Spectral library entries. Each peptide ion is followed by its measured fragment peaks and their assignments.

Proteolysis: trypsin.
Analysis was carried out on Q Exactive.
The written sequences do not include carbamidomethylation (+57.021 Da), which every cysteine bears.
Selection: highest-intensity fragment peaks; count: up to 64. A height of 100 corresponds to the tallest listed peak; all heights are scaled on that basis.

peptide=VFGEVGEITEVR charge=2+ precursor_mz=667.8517
101.071 / 12; 102.055 / 3 (immonium E); 110.071 / 7; 120.081 / 75 (immonium F); 129.103 / 3; 142.123 / 3; 147.112 / 3; 169.133 / 3; 175.119 / 25 (y1); 185.092 / 11
187.071 / 10 (internal-GE); 187.144 / 87; 197.128 / 2; 205.098 / 10 (internal-FG); 215.138 / 14; 219.149 / 73 (a2); 229.118 / 3 (internal-EV); 239.114 / 2; 247.144 / 32 (b2); 256.129 / 12
274.187 / 19 (y2); 286.140 / 12 (internal-GEV); 304.165 / 21 (b3); 306.144 / 3; 327.165 / 3; 334.139 / 23 (internal-FGE); 405.213 / 10 (a4); 415.194 / 3 (b4-H2O); 432.221 / 8; 433.209 / 20 (b4)
487.251 / 3 (y4-NH3); 503.260 / 19; 504.273 / 21 (y4); 614.857 / 4; 616.338 / 12; 617.358 / 30 (y5); 650.324 / 4; 729.422 / 12; 746.401 / 11 (y6); 751.378 / 3
803.427 / 100 (y7); 828.489 / 2; 842.370 / 2; 870.421 / 4; 879.423 / 4; 884.470 / 4; 884.958 / 3; 893.466 / 9; 902.496 / 51 (y8); 925.544 / 17
1008.486 / 3; 1026.585 / 3; 1027.575 / 3; 1031.536 / 12 (y9); 1056.505 / 2; 1070.551 / 8 (y10-H2O); 1079.511 / 4; 1088.557 / 89 (y10); 1090.548 / 2; 1113.631 / 12
1235.623 / 12 (y11); 1250.671 / 3; 1251.692 / 8; 1352.727 / 9
Est. probability: 99%

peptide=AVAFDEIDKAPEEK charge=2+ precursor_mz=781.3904
120.081 / 15 (immonium F); 143.118 / 53 (a2); 147.113 / 18 (y1); 171.113 / 86 (b2); 175.119 / 16; 191.119 / 10; 242.150 / 52 (b3); 258.143 / 10 (y2-H2O); 276.155 / 33 (y2); 334.139 / 14 (internal-AFD)
502.251 / 66 (y4); 573.290 / 18 (y5); 651.794 / 12; 660.821 / 14 (y11++); 696.848 / 17; 701.382 / 35 (y6); 737.409 / 18; 738.423 / 100; 764.397 / 33; 816.403 / 17 (y7)
899.008 / 12; 929.496 / 13 (y8); 1058.528 / 11 (y9); 1061.543 / 11; 1173.555 / 17 (y10); 1392.675 / 13
Est. probability: 99%

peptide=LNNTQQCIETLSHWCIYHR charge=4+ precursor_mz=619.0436
101.072 / 10 (immonium Q); 104.053 / 9; 110.072 / 14 (immonium H); 120.081 / 33; 129.102 / 70; 130.066 / 13; 130.086 / 10; 133.043 / 12 (immonium C(cam)); 136.076 / 40 (immonium Y); 157.097 / 17
159.092 / 10 (immonium W); 173.092 / 10; 173.129 / 16; 175.120 / 36 (y1); 177.103 / 10; 212.476 / 10; 228.133 / 9 (b2); 288.135 / 17; 302.174 / 10; 306.144 / 19
419.161 / 11; 475.241 / 12 (y3); 536.753 / 17; 579.764 / 15 (y8++); 686.834 / 11 (y10++); 742.348 / 20 (y11-H2O++); 748.358 / 16 (y5); 751.351 / 47 (y11++); 807.894 / 16 (y12++); 817.420 / 100
891.469 / 17; 901.508 / 15; 934.432 / 37 (y6); 935.447 / 11; 978.505 / 15; 1039.536 / 13
Est. probability: 99%

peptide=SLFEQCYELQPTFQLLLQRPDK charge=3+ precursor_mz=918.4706
101.071 / 15 (immonium Q); 120.081 / 100 (immonium F); 136.076 / 13 (immonium Y); 157.097 / 7; 173.129 / 59 (a2); 201.123 / 41 (b2); 246.156 / 22; 249.124 / 19; 270.119 / 34; 277.118 / 28
293.114 / 20; 324.103 / 7; 327.203 / 21; 341.183 / 7 (y3-H2O); 348.193 / 18 (b3); 359.191 / 14 (y3); 405.177 / 7 (internal-FEQ); 410.238 / 48; 428.249 / 28; 453.145 / 24 (internal-CYE)
454.265 / 24; 462.247 / 14; 509.310 / 42; 515.294 / 13 (y4); 527.322 / 7; 564.177 / 13; 566.229 / 7 (internal-CYEL); 577.275 / 12; 594.298 / 90; 610.355 / 50
628.362 / 12; 643.354 / 15 (y5); 723.441 / 41; 725.337 / 37; 728.420 / 40 (y12++); 756.438 / 27 (y6); 783.942 / 18 (y13-NH3++); 784.440 / 21 (y13-NH3++ M+1); 812.490 / 15; 848.994 / 14 (y14++)
869.517 / 20 (y7); 881.427 / 14; 913.500 / 7 (y15++); 914.015 / 15; 938.450 / 27; 982.606 / 17 (y8); 995.032 / 15 (y16++); 995.546 / 16; 1016.501 / 29; 1017.523 / 7
1025.484 / 44; 1075.053 / 7 (y17++); 1075.549 / 23; 1096.519 / 61; 1110.662 / 13 (y9); 1130.568 / 15 (y18-NH3++); 1139.581 / 12; 1209.603 / 15; 1257.739 / 7 (y10); 1310.667 / 36
1455.829 / 81 (y12); 1456.837 / 93 (y12 M+1); 1583.868 / 12 (y13); 1584.875 / 16 (y13 M+1)
Est. probability: 99%

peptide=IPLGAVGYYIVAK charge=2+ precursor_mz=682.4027
110.071 / 19; 120.081 / 66; 129.067 / 12 (internal-GA); 129.102 / 67 (y1-H2O); 130.086 / 11 (y1-NH3); 133.044 / 13; 136.076 / 52 (immonium Y); 147.113 / 45 (y1); 175.118 / 12; 183.149 / 100 (a2)
211.144 / 57 (b2); 218.151 / 15 (y2); 220.675 / 9; 224.103 / 10; 228.134 / 9 (internal-GAV); 231.097 / 12; 268.165 / 18 (internal-PLG); 294.180 / 38; 311.210 / 11; 317.215 / 17 (y3)
339.201 / 18 (internal-PLGA); 371.156 / 19; 384.202 / 12; 389.159 / 18; 452.249 / 46; 625.860 / 21 (y12++); 813.455 / 33 (y7); 876.493 / 14; 877.481 / 17; 912.520 / 34 (y8)
934.499 / 14 (b9); 990.587 / 16; 1040.578 / 69 (y10); 1153.650 / 34 (y11); 1154.679 / 13
Est. probability: 99%